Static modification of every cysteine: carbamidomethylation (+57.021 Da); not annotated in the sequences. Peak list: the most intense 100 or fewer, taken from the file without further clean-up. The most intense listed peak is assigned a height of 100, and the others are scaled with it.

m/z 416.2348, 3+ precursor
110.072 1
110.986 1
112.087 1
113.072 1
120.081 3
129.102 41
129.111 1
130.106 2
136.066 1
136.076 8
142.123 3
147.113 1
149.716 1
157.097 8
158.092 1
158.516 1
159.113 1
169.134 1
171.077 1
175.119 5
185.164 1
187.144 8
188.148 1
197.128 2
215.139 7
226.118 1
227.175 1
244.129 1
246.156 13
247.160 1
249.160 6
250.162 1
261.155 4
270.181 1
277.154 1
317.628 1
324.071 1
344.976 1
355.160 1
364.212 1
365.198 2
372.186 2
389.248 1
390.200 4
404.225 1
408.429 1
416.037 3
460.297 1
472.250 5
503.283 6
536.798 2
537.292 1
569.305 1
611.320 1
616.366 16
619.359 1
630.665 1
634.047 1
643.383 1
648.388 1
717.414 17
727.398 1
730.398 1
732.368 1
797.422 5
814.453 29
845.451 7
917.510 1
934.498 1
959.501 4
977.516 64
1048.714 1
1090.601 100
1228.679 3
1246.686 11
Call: GVLYSVRPEAR
Confidence: confident, 99%
Other possibilities: -
Theoretical neutral mass: 1245.6830 Da | Precursor error: -0.3 ppm | Explained intensity: 74% | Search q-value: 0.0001 | Protein match: Transcription termination/antitermination protein NusA (nusA, P0AFF8) | Precursor neutral mass: 1245.683 Da
Peak labels: 112.087 [imm R-NH3], 129.102 [a2], 130.106 [a2 M+1], 136.076 [imm Y], 157.097 [b2], 158.092 [y1-NH3], 175.119 [y1], 246.156 [y2], 247.160 [y2 M+1], 249.160 [LY-CO internal], 250.162 [LY-CO internal M+1], 270.181 [b3], 277.154 [LY internal], 364.212 [y6 2+], 472.250 [y4], 536.798 [b10 2+], 537.292 [y9-NH3 2+], 797.422 [y7-NH3], 814.453 [y7], 959.501 [y8-H2O], 977.516 [y8], 1090.601 [y9], 1246.686 [precursor]

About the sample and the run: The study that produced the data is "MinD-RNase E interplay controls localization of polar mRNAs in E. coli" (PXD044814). The sample was sourced from Escherichia coli. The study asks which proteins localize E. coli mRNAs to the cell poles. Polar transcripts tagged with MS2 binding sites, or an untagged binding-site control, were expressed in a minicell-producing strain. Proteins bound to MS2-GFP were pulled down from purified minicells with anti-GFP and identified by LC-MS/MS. Sample details: strain: chi1488 (minicell-producing); material: minicells (cell poles); extract: anti-GFP pull-down of MS2-GFP-bound RNA, on-bead tryptic digest. The proteins had been digested by trypsin. Spectra from Q Exactive Plus. The software merged each recognised isotope cluster into one peak at charge 1.